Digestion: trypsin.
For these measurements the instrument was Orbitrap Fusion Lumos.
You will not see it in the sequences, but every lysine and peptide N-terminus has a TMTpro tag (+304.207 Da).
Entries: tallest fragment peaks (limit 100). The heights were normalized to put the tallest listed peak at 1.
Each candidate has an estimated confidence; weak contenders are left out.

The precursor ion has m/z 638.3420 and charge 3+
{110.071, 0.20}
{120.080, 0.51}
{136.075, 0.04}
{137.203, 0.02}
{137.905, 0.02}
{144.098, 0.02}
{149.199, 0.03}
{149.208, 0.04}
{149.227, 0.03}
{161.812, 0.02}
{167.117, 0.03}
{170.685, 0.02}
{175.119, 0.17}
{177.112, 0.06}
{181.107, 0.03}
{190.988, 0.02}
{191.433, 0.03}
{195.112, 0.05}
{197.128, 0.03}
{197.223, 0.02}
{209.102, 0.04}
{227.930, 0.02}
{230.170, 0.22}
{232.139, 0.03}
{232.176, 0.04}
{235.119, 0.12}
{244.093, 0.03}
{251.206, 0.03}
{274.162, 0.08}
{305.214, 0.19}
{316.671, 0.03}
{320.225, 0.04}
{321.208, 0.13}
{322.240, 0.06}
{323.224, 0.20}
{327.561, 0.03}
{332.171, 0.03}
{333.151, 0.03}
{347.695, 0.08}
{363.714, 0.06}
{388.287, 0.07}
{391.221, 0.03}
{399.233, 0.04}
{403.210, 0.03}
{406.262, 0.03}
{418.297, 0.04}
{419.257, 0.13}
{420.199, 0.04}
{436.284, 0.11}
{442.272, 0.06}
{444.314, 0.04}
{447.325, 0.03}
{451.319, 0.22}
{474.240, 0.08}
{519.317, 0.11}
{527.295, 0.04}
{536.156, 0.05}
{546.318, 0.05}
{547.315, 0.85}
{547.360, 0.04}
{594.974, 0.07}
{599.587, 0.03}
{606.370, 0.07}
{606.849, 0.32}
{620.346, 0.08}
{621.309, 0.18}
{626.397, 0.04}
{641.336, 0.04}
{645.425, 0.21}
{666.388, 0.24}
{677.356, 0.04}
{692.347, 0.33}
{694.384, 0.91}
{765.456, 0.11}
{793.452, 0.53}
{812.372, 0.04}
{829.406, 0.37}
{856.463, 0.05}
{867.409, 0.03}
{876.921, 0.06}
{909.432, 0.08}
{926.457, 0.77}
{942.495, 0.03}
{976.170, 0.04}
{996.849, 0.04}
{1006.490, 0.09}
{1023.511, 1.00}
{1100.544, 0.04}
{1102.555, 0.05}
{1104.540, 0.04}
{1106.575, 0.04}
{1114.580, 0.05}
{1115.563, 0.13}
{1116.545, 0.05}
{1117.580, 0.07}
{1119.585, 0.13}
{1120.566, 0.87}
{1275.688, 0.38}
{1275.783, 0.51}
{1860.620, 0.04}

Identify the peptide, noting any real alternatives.
NQFVPPPHAFGNQR [confident]

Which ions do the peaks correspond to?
[(110.07, "immonium H"), (120.08, "immonium F"), (167.12, "int PP-CO"), (175.12, "y1+"), (181.11, "int HA-CO"), (195.11, "int PP"), (197.13, "int VP"), (209.10, "int HA"), (235.12, "int PH"), (305.21, "whole tag"), (332.17, "int PPH"), (403.21, "int PPHA"), (419.26, "b1+"), (474.24, "y4+"), (519.32, "a2+"), (547.32, "b2+"), (621.31, "y5+"), (666.39, "a3+"), (677.36, "b3-NH3+"), (692.35, "y6+"), (694.38, "b3+"), (765.46, "a4+"), (793.45, "b4+"), (812.37, "y7-NH3+"), (829.41, "y7+"), (909.43, "y8-NH3+"), (926.46, "y8+"), (1006.49, "y9-NH3+"), (1023.51, "y9+"), (1120.57, "y10+"), (1275.69, "b9-NH3+")]

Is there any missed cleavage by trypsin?
No missed cleavages.

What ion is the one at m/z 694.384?
At m/z 694.384: b3+, corresponding to the first 3 residues (NQF), charge 1+.

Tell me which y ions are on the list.
y1, y4, y5, y6, y7, y8, y9 and y10.